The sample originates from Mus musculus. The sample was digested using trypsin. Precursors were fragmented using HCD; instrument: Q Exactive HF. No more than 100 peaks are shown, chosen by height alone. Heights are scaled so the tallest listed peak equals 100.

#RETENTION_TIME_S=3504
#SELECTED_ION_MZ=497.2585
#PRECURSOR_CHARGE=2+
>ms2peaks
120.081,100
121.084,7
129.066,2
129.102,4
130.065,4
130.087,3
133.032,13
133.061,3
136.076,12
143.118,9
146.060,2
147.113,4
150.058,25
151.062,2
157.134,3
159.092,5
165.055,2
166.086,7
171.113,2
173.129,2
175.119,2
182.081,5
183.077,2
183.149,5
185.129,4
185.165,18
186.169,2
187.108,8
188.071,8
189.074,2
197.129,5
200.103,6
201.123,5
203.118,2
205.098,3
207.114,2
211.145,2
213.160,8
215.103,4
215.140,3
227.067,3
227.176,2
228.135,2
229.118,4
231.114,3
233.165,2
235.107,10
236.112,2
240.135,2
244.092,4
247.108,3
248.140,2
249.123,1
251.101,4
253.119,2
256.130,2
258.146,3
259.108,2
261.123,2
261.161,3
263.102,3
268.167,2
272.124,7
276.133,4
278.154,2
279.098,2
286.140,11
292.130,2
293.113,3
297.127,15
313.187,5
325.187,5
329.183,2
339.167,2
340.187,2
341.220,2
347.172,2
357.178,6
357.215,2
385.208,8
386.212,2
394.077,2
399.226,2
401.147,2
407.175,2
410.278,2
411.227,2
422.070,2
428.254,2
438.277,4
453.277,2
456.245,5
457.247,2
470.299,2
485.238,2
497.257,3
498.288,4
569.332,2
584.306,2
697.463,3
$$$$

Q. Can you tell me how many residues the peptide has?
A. A total of 9 residues.

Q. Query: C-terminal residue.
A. Methionine, written M.

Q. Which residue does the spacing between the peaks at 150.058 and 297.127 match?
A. Between the peaks lies a gap of 147.069, matching phenylalanine (F), for which the residue mass is 147.068.

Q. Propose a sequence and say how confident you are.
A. IVGDLAQFM
Probability correct: 98%

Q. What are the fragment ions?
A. 120.08 (imm F), 121.08 (imm F 13C), 150.06 (y1), 151.06 (y1 13C), 185.17 (a2), 186.17 (a2 13C), 213.16 (b2), 272.12 (internal VGD), 286.14 (internal GDL), 297.13 (y2), 313.19 (internal LAQ), 347.17 (internal AQF), 357.18 (internal GDLA), 357.22 (a4), 385.21 (b4), 386.21 (b4 13C), 407.18 (y3-H2O), 497.26 (prec(2+)), 569.33 (b6)

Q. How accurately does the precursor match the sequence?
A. Using the theoretical m/z of 497.2573, one obtains an error of +2.4 ppm.

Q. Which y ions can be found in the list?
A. y1 and y2.

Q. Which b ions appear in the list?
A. b2, b4 and b6.